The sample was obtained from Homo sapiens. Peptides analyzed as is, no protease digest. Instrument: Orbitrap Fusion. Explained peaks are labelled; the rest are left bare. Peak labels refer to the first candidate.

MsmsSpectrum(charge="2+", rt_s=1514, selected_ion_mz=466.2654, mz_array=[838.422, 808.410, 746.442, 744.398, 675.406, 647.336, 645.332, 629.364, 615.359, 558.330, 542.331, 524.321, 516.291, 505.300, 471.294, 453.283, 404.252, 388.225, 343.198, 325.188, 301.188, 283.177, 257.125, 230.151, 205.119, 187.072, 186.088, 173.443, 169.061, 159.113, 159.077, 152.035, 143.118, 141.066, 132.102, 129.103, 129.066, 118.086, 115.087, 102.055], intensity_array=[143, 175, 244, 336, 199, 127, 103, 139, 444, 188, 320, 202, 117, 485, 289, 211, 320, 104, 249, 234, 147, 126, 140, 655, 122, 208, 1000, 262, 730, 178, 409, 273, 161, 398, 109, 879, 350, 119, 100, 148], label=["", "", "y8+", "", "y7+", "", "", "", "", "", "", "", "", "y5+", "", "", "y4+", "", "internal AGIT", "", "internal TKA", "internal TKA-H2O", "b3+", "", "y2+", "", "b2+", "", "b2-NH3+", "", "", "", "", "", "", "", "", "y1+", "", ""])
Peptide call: GQAGITKASV
ID confidence: 0.99
Modified residues: none
Molecular formula: C39H70N12O14
Calculated mass: 930.5134 Da
Error: +3.0 ppm
Explained intensity: 35%
Backbone bonds with an ion: 6 of 9
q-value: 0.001
From protein: Structural maintenance of chromosomes protein 2 (SMC2, O95347)
Protein positions: 70-79
Protein's organism: Homo sapiens
Neutral mass: 930.516 Da